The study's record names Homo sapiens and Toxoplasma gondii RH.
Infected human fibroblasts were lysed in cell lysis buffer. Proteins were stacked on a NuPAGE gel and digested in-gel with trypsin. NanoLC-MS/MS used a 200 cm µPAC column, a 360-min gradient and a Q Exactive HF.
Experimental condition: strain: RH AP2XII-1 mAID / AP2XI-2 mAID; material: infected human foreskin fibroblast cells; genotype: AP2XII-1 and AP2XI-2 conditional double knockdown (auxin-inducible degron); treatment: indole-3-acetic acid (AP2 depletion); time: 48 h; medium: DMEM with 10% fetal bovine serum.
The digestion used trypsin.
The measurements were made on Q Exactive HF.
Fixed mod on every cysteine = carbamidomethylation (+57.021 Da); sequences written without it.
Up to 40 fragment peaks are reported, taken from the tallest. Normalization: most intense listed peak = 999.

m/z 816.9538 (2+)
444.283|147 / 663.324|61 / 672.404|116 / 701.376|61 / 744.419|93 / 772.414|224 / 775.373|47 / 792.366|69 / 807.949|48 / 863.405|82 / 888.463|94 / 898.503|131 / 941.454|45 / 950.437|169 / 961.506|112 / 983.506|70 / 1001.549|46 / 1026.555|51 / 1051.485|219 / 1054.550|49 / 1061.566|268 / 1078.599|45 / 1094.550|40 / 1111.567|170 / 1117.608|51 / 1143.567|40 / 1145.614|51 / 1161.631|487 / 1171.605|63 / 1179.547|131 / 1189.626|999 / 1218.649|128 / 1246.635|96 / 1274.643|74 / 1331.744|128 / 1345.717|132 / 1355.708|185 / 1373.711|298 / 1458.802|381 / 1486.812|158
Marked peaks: 1189.626 [b10], 1161.631 [a10], 1458.802 [a13], 1373.711 [b12], 1061.566 [b9], 1355.708 [b12-H2O], 1486.812 [b13], 444.283 [y4], 1345.717 [a12], 898.503 [b8], 1331.744 [y11], 1218.649 [y10], 672.404 [b6], 961.506 [y8], 1171.605 [b10-H2O], 1117.608 [y9], 807.949 [prec-H2O++]
Sequence: TSILTRPEYQPSIK (99%)
Mods: none; Molecular formula: C73H121N19O23; Monoisotopic mass: 1631.8883 Da; Explained intensity: 65%; Protein: Putative chaperonin cpn60 (BN1205_090700, B6KFE8); Residues: 423-436; Organism: Toxoplasma gondii; Precursor neutral mass: 1631.893 Da